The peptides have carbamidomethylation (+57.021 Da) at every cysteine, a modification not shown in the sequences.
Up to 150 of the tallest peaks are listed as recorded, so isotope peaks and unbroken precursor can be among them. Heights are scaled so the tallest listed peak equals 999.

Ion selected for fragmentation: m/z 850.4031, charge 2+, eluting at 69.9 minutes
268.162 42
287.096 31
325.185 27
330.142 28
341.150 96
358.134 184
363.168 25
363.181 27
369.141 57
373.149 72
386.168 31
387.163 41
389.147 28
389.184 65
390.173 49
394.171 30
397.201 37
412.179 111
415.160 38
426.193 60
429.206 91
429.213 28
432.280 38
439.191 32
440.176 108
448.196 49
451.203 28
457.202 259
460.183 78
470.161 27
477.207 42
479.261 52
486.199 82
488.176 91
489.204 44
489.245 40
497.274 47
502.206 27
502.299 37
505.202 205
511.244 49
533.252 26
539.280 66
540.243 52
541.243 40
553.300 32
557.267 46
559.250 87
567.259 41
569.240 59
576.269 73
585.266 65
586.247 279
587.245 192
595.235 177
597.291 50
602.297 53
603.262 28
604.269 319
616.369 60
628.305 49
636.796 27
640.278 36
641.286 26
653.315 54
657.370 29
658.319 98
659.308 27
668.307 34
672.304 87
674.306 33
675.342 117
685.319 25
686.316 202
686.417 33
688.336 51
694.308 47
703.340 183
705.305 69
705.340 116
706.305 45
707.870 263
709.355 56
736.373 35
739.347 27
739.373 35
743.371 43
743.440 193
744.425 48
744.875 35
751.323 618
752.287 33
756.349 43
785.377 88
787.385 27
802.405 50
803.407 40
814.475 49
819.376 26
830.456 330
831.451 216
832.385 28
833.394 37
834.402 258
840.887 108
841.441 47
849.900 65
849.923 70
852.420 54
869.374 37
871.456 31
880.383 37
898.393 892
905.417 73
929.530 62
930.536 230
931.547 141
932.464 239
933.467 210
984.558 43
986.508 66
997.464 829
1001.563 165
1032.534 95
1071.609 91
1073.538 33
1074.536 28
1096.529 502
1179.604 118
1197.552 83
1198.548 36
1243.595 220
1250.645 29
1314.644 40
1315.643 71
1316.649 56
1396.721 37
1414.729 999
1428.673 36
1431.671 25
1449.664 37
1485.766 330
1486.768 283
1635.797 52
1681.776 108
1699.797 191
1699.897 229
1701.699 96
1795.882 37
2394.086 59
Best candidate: VDGNAFVVFGVM[Oxidation]DGEK
Match confidence: 99%
Could also be: n/a
Calculated monoisotopic mass: 1698.7923 Da
Explained intensity: 38%
Bond coverage: 10 of 15
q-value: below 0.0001
Precursor neutral mass: 1698.792 Da
Peak annotations: {"287.096": "int DGN", "358.134": "int DGNA", "369.141": "b4-NH3", "386.168": "b4", "390.173": "int GNAF", "429.206": "a5", "439.191": "b5-H2O", "440.176": "b5-NH3", "448.196": "y4", "457.202": "b5", "595.235": "y5", "604.269": "b6", "675.342": "a7", "685.319": "b7-H2O", "686.316": "b7-NH3", "694.308": "y6", "703.340": "b7", "751.323": "y7", "785.377": "b8-NH3", "802.405": "b8", "803.407": "b8 isotope", "880.383": "y8-H2O", "898.393": "y8", "933.467": "y9-CH4SO", "997.464": "y9", "1032.534": "y10-CH4SO", "1096.529": "y10", "1179.604": "y11-CH4SO", "1243.595": "y11", "1314.644": "y12", "1428.673": "y13", "1699.797": "precursor"}
Looks chimeric with: ITAPDMAAVSGAANVAIK/2 at m/z 850.45, with y7 686.417, y8 743.440, y12 1071.609, y15 1414.729, y16 1485.766

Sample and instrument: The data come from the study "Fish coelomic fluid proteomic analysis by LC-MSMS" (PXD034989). The digestion used trypsin. Mass spectrometer used: timsTOF Pro.